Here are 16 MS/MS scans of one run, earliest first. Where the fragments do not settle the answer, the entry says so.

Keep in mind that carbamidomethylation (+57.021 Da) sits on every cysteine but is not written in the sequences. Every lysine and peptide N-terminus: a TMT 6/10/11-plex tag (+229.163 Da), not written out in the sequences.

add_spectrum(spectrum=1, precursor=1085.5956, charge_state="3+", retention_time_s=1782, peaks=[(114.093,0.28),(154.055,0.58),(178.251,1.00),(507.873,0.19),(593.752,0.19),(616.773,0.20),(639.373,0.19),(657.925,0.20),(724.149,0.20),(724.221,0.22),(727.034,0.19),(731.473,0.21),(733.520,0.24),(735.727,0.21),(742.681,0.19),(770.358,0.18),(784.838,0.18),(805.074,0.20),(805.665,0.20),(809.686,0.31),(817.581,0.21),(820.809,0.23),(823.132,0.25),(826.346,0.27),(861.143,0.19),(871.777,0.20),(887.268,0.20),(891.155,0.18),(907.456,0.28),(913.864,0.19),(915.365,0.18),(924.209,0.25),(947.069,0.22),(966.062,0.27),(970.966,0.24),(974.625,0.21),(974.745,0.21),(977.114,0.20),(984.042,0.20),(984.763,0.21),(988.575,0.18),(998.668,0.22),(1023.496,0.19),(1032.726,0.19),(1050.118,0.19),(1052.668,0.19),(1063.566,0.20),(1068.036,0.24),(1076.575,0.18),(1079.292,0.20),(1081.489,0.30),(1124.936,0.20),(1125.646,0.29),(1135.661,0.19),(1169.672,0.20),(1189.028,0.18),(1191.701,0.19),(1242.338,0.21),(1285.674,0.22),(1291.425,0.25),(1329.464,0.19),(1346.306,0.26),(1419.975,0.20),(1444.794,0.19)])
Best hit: unidentified
Neutral mass: 3253.765 Da

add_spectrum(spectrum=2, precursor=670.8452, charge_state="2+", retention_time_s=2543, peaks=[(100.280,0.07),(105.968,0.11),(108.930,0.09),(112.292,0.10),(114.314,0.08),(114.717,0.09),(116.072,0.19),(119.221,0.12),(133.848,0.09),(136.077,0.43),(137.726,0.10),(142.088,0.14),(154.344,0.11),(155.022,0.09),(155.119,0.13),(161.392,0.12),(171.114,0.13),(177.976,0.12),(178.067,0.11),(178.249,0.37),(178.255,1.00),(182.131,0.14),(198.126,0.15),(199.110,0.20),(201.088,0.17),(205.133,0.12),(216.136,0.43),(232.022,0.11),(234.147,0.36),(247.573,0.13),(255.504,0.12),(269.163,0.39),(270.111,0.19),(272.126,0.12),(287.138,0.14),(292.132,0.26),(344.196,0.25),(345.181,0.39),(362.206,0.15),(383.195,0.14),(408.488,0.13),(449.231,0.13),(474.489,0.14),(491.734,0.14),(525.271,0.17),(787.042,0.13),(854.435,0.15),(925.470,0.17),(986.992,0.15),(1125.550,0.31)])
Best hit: unassigned
Neutral mass: 1339.676 Da

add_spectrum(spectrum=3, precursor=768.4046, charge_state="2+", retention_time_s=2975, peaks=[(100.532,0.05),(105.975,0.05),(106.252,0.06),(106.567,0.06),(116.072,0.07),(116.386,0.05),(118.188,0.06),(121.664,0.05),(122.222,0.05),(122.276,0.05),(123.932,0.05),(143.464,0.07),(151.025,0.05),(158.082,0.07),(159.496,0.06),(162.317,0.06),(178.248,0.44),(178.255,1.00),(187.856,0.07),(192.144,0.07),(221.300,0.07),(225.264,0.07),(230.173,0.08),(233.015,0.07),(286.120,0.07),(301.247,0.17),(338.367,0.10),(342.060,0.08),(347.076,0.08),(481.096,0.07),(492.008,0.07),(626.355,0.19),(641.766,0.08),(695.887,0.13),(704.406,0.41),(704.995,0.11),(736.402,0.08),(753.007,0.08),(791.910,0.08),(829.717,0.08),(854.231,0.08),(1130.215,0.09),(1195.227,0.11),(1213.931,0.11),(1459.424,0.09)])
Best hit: unknown
Neutral mass: 1534.795 Da

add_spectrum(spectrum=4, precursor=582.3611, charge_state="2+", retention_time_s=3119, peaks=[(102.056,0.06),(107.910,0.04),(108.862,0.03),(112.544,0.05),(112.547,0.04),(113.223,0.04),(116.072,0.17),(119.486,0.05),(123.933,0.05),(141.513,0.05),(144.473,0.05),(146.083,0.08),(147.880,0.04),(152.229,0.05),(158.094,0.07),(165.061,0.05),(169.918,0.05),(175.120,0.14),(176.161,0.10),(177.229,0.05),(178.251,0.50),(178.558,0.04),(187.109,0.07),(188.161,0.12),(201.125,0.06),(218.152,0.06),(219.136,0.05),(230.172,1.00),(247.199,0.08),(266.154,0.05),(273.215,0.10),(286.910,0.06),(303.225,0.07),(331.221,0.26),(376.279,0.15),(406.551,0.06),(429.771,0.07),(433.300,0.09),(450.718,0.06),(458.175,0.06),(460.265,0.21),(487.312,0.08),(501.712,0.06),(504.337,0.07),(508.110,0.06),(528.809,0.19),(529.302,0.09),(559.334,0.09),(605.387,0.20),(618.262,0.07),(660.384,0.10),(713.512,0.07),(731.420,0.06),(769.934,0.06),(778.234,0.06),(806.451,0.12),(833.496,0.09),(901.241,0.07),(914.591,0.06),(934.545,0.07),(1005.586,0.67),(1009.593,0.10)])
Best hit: none found
Neutral mass: 1162.708 Da

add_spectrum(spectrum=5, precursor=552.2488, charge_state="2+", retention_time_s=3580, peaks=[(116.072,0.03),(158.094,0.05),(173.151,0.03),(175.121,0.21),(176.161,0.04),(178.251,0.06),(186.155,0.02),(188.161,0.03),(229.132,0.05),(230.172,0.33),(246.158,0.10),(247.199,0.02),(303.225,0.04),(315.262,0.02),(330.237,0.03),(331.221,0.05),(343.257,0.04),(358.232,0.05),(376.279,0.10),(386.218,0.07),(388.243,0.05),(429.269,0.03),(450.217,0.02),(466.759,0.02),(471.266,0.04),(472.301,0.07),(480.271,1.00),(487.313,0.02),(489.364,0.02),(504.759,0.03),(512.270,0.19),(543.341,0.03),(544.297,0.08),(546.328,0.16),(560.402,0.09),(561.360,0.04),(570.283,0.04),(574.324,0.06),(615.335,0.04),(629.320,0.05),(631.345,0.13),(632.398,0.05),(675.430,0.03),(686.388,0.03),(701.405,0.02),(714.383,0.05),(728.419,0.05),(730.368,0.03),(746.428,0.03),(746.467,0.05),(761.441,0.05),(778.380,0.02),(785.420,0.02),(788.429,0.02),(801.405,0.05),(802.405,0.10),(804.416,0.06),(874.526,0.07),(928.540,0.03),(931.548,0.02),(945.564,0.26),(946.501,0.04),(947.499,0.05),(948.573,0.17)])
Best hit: unknown
Neutral mass: 1102.483 Da

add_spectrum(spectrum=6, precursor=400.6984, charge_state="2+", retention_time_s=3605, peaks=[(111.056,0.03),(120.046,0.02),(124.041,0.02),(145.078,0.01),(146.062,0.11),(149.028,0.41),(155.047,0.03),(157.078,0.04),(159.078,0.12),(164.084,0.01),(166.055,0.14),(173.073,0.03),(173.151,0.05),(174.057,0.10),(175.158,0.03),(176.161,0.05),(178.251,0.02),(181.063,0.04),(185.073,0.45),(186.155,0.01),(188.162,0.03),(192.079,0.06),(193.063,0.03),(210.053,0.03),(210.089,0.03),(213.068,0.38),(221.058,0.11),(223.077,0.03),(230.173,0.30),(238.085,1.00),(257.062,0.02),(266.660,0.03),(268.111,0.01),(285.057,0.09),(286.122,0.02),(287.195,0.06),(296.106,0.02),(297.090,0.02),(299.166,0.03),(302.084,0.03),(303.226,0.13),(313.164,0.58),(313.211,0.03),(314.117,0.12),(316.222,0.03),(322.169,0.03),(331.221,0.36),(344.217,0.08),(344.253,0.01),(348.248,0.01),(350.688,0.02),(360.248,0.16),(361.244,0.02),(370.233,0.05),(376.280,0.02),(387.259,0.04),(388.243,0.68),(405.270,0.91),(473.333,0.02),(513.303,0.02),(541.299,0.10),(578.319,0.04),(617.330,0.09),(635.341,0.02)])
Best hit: unassigned
Neutral mass: 799.382 Da

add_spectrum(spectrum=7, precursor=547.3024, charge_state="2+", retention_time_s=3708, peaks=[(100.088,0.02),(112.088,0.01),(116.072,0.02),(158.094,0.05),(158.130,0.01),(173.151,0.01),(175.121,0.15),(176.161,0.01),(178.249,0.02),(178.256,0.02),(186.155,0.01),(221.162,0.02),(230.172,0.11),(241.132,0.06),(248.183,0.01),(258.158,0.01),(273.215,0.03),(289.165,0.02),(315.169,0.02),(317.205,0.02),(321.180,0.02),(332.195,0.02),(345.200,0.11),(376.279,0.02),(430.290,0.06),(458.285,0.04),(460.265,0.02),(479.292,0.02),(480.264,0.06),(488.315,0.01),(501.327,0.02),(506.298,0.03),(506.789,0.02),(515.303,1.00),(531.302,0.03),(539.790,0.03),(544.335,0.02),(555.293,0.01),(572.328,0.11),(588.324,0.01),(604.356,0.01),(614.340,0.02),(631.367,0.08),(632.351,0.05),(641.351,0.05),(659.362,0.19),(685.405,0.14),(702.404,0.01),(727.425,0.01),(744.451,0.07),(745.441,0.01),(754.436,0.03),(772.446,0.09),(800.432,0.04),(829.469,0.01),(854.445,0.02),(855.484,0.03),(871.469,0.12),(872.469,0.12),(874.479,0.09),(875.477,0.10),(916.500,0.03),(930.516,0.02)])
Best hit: DINSLM(ox)R (0.80)
Neutral mass: 1092.590 Da
Fragment assignments:
112.088,R-NH3 immonium
158.094,y1-NH3
175.121,y1
230.172,cleaved tag
258.158,y2-CH4SO
315.169,internal-INS
317.205,a1
345.200,b1
430.290,a2
458.285,b2
515.303,prec-CH4SO++
544.335,a3
572.328,b3
631.367,a4
641.351,b4-H2O
659.362,b4
685.405,y6-CH4SO
744.451,a5
754.436,b5-H2O
772.446,b5
855.484,b6-CH4SO

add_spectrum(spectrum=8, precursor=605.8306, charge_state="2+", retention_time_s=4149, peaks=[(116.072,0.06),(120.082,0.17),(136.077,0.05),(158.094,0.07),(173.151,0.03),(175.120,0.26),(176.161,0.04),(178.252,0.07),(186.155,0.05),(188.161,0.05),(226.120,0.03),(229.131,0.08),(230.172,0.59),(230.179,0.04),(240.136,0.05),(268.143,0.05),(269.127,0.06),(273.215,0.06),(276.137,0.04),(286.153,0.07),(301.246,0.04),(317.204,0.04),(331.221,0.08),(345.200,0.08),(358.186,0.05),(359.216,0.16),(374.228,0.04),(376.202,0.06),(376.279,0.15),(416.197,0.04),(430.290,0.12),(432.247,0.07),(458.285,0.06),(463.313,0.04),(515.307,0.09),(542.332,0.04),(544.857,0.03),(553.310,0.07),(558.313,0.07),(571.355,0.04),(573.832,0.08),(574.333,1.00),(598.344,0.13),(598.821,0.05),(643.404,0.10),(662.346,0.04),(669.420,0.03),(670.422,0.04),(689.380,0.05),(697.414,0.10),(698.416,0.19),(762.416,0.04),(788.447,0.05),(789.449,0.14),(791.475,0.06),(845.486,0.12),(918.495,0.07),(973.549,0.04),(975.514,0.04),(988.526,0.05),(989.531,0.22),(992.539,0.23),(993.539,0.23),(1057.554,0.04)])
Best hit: EVGM(ox)VFQR (0.65)
Neutral mass: 1209.647 Da
Fragment assignments:
120.082,F immonium
158.094,y1-NH3
175.120,y1
230.172,cleaved tag
286.153,y2-NH3
331.221,a1
359.216,b1
430.290,a2
458.285,b2
515.307,b3
573.832,prec-CH4SO++
598.344,b4-CH4SO
662.346,b4
689.380,y6-CH4SO
697.414,b5-CH4SO
788.447,y7-CH4SO

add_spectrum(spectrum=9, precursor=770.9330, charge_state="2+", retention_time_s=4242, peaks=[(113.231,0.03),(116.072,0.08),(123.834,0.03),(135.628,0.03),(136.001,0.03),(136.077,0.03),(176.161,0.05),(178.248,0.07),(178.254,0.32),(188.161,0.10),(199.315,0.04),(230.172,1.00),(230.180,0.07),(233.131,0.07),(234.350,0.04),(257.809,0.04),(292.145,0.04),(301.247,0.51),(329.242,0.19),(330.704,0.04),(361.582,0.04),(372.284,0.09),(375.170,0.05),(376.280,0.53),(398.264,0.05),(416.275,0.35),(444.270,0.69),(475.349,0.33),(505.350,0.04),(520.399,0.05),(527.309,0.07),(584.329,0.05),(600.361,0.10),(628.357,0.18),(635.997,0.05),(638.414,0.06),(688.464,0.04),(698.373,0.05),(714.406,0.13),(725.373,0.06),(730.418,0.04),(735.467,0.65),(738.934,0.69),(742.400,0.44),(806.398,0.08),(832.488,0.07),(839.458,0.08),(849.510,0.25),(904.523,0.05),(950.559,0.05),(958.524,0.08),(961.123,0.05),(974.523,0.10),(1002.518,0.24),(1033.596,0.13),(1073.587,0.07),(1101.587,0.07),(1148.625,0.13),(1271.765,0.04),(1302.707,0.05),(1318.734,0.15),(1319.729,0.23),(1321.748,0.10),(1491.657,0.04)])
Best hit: VDM(ox)TNPYVK (0.99)
Mass error: +9.2 ppm; Protein match: Ig-like, group 2 (Dhaf_4447, B8FVQ0); Protein's organism: Desulfitobacterium hafniense; Neutral mass: 1539.851 Da
Fragment assignments:
136.077,Y immonium
230.172,cleaved tag
301.247,a1
329.242,b1
375.170,internal-NPY
376.280,y1
416.275,a2
444.270,b2
475.349,y2
527.309,b3-CH4SO
628.357,b4-CH4SO
638.414,y3
735.467,y4
738.934,prec-CH4SO++
742.400,b5-CH4SO
806.398,b5
832.488,y5-NH3
839.458,b6-CH4SO
849.510,y5
950.559,y6
1002.518,b7-CH4SO
1033.596,y7-CH4SO
1101.587,b8-CH4SO
1148.625,y8-CH4SO

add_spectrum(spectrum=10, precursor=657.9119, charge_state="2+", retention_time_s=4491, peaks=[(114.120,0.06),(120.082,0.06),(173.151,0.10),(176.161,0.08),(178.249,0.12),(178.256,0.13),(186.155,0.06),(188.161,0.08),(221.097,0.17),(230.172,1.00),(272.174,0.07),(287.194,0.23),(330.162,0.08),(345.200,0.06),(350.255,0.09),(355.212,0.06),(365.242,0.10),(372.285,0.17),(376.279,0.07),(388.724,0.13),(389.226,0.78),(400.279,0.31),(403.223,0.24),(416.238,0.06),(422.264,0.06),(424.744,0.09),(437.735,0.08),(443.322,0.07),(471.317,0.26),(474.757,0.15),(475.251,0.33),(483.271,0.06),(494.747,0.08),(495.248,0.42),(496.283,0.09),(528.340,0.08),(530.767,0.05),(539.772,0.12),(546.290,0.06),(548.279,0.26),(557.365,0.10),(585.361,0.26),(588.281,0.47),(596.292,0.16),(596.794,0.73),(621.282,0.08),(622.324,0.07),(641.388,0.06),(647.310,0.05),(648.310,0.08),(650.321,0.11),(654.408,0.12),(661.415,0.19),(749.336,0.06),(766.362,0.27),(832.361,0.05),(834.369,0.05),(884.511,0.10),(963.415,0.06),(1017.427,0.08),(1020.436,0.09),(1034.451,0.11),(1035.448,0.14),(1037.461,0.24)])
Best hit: no reliable match
Neutral mass: 1313.809 Da

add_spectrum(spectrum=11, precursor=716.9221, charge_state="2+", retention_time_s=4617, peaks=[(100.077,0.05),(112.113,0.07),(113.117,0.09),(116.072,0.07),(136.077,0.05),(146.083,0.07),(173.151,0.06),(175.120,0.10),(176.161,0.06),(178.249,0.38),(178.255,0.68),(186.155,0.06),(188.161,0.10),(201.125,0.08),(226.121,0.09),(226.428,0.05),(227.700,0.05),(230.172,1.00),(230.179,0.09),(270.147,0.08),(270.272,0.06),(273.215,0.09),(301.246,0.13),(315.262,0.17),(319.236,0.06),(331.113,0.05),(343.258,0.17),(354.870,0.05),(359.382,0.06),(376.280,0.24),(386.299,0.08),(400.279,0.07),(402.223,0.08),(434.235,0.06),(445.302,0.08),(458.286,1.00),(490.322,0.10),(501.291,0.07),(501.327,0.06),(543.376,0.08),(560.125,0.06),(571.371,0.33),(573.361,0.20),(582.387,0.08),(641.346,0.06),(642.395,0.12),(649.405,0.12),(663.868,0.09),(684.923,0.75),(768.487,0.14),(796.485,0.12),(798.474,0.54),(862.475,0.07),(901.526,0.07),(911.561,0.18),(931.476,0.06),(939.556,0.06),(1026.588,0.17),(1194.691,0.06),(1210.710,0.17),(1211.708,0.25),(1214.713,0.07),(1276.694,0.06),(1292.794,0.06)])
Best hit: IDLPQM(ox)NK (0.80)
Neutral mass: 1431.830 Da
Fragment assignments:
230.172,cleaved tag
315.262,a1
343.258,b1
376.280,y1
458.286,b2
490.322,y2
543.376,a3
571.371,b3
573.361,y3-CH4SO
684.923,prec-CH4SO++
768.487,a5
796.485,b5
798.474,y5-CH4SO
862.475,y5
911.561,y6-CH4SO
1026.588,y7-CH4SO

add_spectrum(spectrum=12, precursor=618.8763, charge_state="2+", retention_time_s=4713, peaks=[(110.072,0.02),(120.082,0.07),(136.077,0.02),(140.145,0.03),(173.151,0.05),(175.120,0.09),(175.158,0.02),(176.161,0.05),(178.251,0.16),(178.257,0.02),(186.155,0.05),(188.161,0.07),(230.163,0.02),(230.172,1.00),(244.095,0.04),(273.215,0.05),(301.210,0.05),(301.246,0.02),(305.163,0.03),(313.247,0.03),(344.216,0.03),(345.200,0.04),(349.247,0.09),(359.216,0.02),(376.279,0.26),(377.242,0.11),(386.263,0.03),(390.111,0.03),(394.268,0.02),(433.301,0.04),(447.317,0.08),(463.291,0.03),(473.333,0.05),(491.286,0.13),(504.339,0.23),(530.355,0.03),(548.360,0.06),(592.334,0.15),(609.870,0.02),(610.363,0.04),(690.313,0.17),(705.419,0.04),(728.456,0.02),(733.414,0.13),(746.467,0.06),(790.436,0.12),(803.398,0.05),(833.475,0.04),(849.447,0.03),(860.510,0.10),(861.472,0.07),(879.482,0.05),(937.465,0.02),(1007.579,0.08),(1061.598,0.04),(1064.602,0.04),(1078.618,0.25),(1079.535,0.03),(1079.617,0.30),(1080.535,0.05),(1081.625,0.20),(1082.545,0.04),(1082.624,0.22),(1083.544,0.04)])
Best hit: FNELGAK (0.65)
Neutral mass: 1235.738 Da
Fragment assignments:
120.082,F immonium
230.172,cleaved tag
349.247,a1
376.279,y1
377.242,b1
447.317,y2
463.291,a2
491.286,b2
504.339,y3
592.334,a3
609.870,prec-H2O++
610.363,prec-NH3++
705.419,a4
728.456,y5-H2O
733.414,b4
746.467,y5
790.436,b5
833.475,a6
860.510,y6
861.472,b6

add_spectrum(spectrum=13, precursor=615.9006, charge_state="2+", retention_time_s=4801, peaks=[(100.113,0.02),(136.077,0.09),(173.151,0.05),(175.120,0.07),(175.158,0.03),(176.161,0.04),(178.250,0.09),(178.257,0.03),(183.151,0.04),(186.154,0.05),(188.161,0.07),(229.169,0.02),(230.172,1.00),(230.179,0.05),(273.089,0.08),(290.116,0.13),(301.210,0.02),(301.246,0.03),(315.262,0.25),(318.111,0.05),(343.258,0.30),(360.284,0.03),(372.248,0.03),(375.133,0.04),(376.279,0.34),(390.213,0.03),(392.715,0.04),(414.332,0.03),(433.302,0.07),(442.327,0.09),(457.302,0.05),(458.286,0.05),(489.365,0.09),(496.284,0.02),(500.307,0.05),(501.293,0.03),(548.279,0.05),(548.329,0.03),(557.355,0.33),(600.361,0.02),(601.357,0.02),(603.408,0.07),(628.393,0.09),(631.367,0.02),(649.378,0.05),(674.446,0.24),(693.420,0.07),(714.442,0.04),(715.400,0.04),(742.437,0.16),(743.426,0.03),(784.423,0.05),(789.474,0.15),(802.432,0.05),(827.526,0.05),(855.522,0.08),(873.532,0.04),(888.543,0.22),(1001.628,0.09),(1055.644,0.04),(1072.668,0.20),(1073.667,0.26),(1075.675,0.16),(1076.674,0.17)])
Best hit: IVDANLK (0.90)
Mass error: +9.5 ppm; Protein match: Glycosyl transferase family 2 (Dhaf_4473, B8FWH7); Protein's organism: Desulfitobacterium hafniense; Neutral mass: 1229.787 Da
Fragment assignments:
230.172,cleaved tag
315.262,a1
343.258,b1
376.279,y1
414.332,a2
442.327,b2
489.365,y2
557.355,b3
603.408,y3
628.393,b4
674.446,y4
714.442,a5
742.437,b5
789.474,y5
827.526,a6
855.522,b6
888.543,y6

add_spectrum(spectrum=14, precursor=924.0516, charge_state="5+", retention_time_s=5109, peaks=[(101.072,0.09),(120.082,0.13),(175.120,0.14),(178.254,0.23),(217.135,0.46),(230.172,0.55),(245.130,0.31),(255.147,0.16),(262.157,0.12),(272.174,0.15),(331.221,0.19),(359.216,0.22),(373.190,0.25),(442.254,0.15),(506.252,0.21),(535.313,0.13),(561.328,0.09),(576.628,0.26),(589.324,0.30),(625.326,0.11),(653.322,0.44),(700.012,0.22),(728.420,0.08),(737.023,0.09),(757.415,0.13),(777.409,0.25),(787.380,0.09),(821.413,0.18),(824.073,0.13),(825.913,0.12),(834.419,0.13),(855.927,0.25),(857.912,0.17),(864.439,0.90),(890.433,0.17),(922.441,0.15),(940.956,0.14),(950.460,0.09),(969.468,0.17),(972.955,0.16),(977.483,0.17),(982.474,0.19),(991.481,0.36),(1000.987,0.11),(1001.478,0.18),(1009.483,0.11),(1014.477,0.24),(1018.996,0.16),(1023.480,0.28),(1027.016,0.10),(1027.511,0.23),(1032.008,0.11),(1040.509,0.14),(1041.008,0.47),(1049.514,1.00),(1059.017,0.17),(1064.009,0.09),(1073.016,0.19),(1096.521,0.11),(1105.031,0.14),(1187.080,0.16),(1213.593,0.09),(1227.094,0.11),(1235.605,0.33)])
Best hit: no peptide assigned
Neutral mass: 4615.222 Da

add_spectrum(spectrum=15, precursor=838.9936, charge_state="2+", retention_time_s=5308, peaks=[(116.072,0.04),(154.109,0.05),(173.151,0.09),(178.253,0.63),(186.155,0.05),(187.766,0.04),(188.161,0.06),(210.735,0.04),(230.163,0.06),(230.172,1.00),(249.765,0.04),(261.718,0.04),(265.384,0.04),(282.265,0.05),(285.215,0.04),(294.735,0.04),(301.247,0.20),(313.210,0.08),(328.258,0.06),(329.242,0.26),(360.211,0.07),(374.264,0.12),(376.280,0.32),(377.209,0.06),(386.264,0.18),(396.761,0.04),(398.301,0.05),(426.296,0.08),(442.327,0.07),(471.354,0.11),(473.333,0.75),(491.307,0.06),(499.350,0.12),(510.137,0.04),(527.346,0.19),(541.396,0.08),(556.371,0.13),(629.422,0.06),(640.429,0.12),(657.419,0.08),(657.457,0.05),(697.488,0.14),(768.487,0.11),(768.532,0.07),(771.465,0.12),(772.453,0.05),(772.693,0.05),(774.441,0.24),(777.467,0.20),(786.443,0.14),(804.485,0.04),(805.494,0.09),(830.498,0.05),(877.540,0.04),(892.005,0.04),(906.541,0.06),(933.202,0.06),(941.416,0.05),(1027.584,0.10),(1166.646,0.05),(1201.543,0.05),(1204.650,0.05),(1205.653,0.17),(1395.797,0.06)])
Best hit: VGIGTFTPSDPK (0.95)
Mass error: +10.5 ppm; Protein match: Putative serine protein kinase, PrkA (Dhaf_3006, B8FYV6); Protein's organism: Desulfitobacterium hafniense; Neutral mass: 1675.973 Da
Fragment assignments:
230.172,cleaved tag
301.247,a1
329.242,b1
376.280,y1
386.264,b2
471.354,a3
473.333,y2
499.350,b3
556.371,b4
629.422,a5
657.419,b5
772.453,y5
804.485,b6
1204.650,b10

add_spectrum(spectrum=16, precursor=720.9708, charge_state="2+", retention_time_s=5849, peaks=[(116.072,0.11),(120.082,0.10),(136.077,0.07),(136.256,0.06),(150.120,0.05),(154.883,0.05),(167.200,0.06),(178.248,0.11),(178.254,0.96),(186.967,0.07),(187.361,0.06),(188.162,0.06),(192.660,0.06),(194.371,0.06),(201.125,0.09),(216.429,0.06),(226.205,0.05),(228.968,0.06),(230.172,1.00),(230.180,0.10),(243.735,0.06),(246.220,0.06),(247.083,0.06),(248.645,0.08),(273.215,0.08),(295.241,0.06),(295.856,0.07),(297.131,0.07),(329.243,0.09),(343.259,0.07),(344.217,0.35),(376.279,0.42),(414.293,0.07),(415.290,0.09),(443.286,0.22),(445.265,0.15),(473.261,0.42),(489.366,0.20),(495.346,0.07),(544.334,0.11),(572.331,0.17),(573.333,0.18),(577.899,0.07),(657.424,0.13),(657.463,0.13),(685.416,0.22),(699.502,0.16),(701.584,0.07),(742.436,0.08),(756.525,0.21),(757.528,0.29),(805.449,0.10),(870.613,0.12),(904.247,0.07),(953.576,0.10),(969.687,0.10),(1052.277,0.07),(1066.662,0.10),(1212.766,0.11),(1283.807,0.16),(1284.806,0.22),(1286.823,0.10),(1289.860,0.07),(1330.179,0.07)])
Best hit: NEVLGPLLK (0.90)
Mass error: +10.6 ppm; Protein match: Transcriptional regulator, CdaR (Dhaf_0545, B8FUW6); Protein's organism: Desulfitobacterium hafniense; Neutral mass: 1439.927 Da
Fragment assignments:
230.172,cleaved tag
344.217,b1
376.279,y1
445.265,a2
473.261,b2
489.366,y2
544.334,a3
572.331,b3
657.424,a4
685.416,b4
699.502,y4
742.436,b5
756.525,y5

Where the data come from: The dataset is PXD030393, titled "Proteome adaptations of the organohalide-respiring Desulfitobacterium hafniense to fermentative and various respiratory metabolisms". Sample origin: Desulfitobacterium hafniense DCB-2. Sample details: strain: DCB-2; material: cells; extract: OFF-Gel peptide fraction; fraction: 06. Enzyme: trypsin. MS/MS on Orbitrap Fusion Lumos, fragmentation by HCD.